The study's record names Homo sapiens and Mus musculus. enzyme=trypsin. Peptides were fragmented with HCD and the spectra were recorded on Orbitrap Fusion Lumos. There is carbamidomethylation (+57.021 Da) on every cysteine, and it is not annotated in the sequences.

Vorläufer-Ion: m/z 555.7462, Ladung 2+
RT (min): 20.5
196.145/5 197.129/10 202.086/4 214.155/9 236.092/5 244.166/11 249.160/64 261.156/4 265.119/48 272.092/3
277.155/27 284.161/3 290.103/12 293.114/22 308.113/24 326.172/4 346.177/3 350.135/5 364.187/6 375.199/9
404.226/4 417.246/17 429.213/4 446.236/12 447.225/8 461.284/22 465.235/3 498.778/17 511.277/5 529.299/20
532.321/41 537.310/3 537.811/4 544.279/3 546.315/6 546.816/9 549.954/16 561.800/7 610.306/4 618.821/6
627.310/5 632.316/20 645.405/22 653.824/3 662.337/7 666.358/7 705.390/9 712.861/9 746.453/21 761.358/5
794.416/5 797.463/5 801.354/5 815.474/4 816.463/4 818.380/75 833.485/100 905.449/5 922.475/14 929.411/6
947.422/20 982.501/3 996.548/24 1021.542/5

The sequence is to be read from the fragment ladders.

Neutral precursor mass: 1109.478 Da, from m/z 555.7462 at charge 2+.

y ions: C-terminus first, starting mass water plus a proton (19.018):
y2 261.156: +242.138 = a gap consistent with E + L/I, or K + N
y3 375.199: +114.043 = N
y4 446.236: +71.037 = A
y5 632.316: +186.080 = W
y6 761.358: +129.042 = E
y7 818.380: +57.022 = G
y8 947.422: +129.042 = E
From the end of the y ladder to the whole peptide (MH+): 163.06 = Y

b ions in order from the N-terminus, measured from a proton (1.007):
b2 293.114: +292.107 = a gap consistent with E + Y
b3 350.135: +57.021 = G

Together the steps give YEGEWAN<242.138>, with each open stretch written as its mass.

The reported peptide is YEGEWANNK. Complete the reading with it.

- NK: calculated 242.138, observed 242.138
Total: 1109.478 Da calculated, 1109.478 Da from the precursor.

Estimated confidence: firm, 99%
Interpreted peaks: [(261.156, "y2+"), (375.199, "y3+"), (446.236, "y4+"), (632.316, "y5+"), (761.358, "y6+"), (818.380, "y7+"), (947.422, "y8+"), (293.114, "b2+"), (350.135, "b3+"), (429.213, "y4-NH3+"), (801.354, "y7-NH3+"), (929.411, "y8-H2O+"), (265.119, "a2+")]
Likely interfering peptide: QLTSNTVQQHPSTPK, 3+, precursor 555.96. Ions: y2+ 244.166, y5+ 529.299, y6+ 666.358, y7+ 794.416, y8+ 922.475, y9+ 1021.542